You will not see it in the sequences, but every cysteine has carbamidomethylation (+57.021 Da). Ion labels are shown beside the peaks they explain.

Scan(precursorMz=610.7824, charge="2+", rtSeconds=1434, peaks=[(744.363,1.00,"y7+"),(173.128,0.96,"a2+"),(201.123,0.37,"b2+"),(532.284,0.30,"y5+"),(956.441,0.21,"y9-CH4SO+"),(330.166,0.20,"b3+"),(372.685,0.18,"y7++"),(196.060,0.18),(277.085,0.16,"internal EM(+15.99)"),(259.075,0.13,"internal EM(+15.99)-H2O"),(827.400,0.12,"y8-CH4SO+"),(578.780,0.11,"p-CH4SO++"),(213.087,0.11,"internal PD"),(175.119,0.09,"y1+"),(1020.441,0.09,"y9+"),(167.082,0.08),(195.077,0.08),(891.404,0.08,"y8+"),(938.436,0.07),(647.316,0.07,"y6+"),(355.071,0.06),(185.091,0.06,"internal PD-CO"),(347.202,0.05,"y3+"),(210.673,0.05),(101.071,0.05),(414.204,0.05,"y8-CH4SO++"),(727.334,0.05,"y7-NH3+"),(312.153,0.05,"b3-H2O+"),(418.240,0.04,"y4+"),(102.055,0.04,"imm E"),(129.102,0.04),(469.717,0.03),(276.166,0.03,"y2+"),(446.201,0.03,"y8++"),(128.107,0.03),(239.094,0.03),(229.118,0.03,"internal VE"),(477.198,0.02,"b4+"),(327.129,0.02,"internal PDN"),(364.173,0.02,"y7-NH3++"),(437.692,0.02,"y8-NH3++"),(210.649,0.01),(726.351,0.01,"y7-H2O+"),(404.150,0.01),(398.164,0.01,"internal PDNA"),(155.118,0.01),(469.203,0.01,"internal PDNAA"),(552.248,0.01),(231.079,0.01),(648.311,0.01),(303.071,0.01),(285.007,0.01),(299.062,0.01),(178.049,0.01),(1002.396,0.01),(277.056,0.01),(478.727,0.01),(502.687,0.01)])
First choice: TVEM(+15.99)PDNAATR
Match confidence: 0.99
Elemental formula: C48H81N15O20S; Intensity explained: 84%; Bond coverage: 9 of 10; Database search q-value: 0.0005; Precursor neutral mass: 1219.550 Da

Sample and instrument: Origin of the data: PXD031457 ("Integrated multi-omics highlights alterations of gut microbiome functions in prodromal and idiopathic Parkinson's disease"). Recorded for this sample: organism: human gut metagenome; material: feces; clinical group: idiopathic REM sleep behaviour disorder. Enzyme: trypsin. The data come from Q Exactive HF.